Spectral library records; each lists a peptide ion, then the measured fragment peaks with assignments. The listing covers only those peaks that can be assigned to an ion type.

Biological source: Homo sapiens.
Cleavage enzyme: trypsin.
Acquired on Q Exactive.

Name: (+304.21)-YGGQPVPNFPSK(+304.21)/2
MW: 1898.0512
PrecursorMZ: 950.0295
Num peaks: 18
212.1031 25 PN internal
305.2090 24 whole tag
359.1716 13 PNF internal
440.2773 25 a1
451.3152 35 y1
468.2726 59 b1
525.2957 22 b2
538.3470 9 y2
582.3153 30 b3
635.3990 72 y3
682.3792 30 a4
710.3738 100 b4
782.4708 13 y4
807.4296 13 b5
878.5018 23 y5-H2O
906.4946 45 b6
993.5637 51 y6
1189.6855 10 y8
Certainty: very strong

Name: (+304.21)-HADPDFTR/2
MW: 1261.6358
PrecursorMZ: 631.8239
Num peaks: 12
110.0715 13 immonium H
158.0926 7 y1-NH3
175.1189 33 y1
259.1383 6 y2-NH3
360.1548 5 PDF internal
414.2733 9 a1
423.2348 47 y3
442.2685 15 b1
513.3052 5 b2
618.2881 9 y5-NH3
628.3319 19 b3
635.3145 100 y5
Certainty: very strong